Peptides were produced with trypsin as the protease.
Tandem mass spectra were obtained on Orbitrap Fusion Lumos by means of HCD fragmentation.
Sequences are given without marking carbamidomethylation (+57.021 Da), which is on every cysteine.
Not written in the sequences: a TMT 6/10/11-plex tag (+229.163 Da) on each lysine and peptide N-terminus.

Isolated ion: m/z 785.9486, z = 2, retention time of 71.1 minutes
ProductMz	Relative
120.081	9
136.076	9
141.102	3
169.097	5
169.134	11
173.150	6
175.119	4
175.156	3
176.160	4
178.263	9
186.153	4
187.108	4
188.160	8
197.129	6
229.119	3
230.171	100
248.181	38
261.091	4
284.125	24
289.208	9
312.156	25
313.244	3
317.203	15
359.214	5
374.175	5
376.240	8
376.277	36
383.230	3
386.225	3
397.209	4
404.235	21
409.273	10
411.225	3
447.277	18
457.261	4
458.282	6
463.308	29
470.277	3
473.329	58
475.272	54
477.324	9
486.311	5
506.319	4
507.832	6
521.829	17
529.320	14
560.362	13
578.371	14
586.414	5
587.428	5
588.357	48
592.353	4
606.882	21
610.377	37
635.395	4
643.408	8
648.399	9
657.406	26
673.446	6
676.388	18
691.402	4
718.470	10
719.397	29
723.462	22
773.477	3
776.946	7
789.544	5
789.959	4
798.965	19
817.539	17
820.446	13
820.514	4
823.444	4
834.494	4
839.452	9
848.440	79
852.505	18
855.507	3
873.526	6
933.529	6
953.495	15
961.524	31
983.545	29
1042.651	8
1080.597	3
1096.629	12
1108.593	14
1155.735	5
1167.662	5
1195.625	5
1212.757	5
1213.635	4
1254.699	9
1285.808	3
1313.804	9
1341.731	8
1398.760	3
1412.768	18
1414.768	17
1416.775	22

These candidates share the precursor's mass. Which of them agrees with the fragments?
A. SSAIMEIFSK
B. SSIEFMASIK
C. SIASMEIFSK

A = SSAIMEIFSK.

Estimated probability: 0.99
Fragment ions: 120.081 is immonium F | 230.171 is tag ion | 261.091 is int. ME | 289.208 is a1 | 317.203 is b1 | 374.175 is int. IME | 376.240 is a2 | 376.277 is y1 | 386.225 is b2-H2O | 404.235 is b2 | 447.277 is a3 | 457.261 is b3-H2O | 463.308 is y2 | 475.272 is b3 | 560.362 is a4 | 588.357 is b4 | 610.377 is y3 | 691.402 is a5 | 719.397 is b5 | 723.462 is y4 | 776.946 is prec-H2O++ | 820.446 is a6 | 834.494 is y5-H2O | 848.440 is b6 | 852.505 is y5 | 933.529 is a7 | 961.524 is b7 | 983.545 is y6 | 1080.597 is a8 | 1096.629 is y7 | 1108.593 is b8 | 1167.662 is y8 | 1195.625 is b9 | 1254.699 is y9